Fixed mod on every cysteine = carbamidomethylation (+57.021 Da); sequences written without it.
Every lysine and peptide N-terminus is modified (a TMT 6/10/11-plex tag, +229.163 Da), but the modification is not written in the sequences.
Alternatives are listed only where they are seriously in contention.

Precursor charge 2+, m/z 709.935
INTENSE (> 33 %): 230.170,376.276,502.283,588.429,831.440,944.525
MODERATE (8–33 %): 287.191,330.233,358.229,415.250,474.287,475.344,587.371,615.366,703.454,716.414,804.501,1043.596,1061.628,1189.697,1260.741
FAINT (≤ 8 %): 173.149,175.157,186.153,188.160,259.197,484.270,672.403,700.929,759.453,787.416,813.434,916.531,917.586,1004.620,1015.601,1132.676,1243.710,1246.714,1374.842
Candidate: GAGSITDLVK - 99%
Mods: only the fixed ones; Matched intensity: 88%; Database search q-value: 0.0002; Protein: Mitogen-activated protein kinase kinase kinase kinase 4 (MAP4K4, O95819); Species: Homo sapiens; Observed mass: 1417.855 Da; Peptide ends: one end was not made by the enzyme; Order taken from the database: none
Assignments:
- b(7), 831.44
- cleaved tag, 230.17
- y(1), 376.28
- y(3), 588.43
- b(8), 944.53
- b(4), 502.28
- y(2), 475.34
- b(9), 1043.60
- b(5), 615.37
- y(5), 804.50
- b(1), 287.19
- b(2), 358.23
- a(5), 587.37
- a(2), 330.23
- y(4), 703.45
- a(4), 474.29
- b(3), 415.25
- b(6), 716.41
- y(6), 917.59
- y(9), 1132.68
- b(7)-H2O, 813.43
- a(1), 259.20
- b(4)-H2O, 484.27
- parent-H2O++, 700.93
- a(9), 1015.60
- y(7), 1004.62
- a(8), 916.53

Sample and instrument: The biological material was derived from Homo sapiens. The digest was prepared with trypsin.